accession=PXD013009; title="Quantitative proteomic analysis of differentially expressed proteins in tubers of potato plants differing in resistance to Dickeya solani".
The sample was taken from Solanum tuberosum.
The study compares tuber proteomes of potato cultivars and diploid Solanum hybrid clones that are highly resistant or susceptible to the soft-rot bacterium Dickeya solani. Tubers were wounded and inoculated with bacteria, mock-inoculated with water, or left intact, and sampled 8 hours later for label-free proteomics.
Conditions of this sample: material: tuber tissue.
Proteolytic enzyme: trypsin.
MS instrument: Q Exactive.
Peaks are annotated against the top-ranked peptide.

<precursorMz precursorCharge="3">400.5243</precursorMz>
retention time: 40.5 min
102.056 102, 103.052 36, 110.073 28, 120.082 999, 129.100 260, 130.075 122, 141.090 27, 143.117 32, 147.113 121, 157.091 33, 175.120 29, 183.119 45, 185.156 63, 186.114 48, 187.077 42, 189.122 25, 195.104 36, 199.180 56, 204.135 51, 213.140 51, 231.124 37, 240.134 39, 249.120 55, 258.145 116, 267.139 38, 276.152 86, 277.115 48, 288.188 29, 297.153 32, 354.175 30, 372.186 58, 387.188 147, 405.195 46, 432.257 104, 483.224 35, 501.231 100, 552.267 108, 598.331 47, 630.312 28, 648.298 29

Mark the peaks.
147.113 → y1+
276.152 → y2+
405.195 → y3+
552.267 → y4+
372.186 → b4+
501.231 → b5+
648.298 → b6+
258.145 → y2-H2O+
387.188 → y3-H2O+
297.153 → b3-H2O+
354.175 → b4-H2O+
483.224 → b5-H2O+
102.056 → imm(E)
120.082 → imm(F)

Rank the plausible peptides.
KGEGEFFEEK, 99%

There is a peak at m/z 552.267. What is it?
Ion: y4+. m/z: 552.267. Corresponds to the last 4 residues (FEEK), charge 1+.

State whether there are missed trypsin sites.
1, located after K1.

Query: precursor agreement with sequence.
That is an error of +0.4 ppm, since the calculated m/z is 400.5241.